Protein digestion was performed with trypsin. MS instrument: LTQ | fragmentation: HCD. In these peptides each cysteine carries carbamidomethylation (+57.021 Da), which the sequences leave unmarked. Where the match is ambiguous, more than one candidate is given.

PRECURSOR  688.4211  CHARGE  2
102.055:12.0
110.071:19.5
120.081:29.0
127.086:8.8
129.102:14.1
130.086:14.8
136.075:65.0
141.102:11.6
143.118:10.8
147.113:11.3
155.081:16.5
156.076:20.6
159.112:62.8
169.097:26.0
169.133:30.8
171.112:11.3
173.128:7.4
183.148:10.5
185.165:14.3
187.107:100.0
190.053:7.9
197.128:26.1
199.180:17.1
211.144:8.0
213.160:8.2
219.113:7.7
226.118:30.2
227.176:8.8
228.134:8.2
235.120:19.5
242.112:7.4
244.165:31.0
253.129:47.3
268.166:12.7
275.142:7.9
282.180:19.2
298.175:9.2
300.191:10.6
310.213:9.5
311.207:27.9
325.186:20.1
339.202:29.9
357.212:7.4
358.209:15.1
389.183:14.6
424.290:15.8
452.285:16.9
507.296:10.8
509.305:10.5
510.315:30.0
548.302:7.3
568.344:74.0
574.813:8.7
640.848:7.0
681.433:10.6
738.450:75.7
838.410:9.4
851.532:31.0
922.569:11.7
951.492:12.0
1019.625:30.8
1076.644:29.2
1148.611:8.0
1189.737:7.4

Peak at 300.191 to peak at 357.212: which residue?
That is a gap of 57.021, so it matches glycine (G) (residue mass 57.021).

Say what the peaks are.
127.086 [int GP-CO], 129.102 [y1-H2O], 130.086 [y1-NH3], 143.118 [int LG-CO], 147.113 [y1], 155.081 [int GP], 159.112 [a2], 169.097 [b2-H2O], 171.112 [int LG], 183.148 [int LP-CO], 185.165 [int VL-CO], 187.107 [b2], 211.144 [int LP], 213.160 [int VL], 226.118 [int GPA], 228.134 [int LN], 244.165 [y2], 268.166 [int LGP], 282.180 [b3-H2O], 300.191 [b3], 325.186 [int PLN], 339.202 [b4-H2O], 357.212 [b4], 358.209 [y3], 452.285 [int PALGL], 507.296 [b6-H2O], 510.315 [y10++], 568.344 [y5], 681.433 [y6], 738.450 [y7], 851.532 [y8], 922.569 [y9], 1019.625 [y10], 1076.644 [y11], 1189.737 [y12]

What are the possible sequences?
1. SVLGPALGLPLNPK (very strong, 99%)

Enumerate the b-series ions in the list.
b2, b3 and b4.

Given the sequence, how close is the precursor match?
Taking 688.4190 as the calculated m/z, the error equals +3.0 ppm.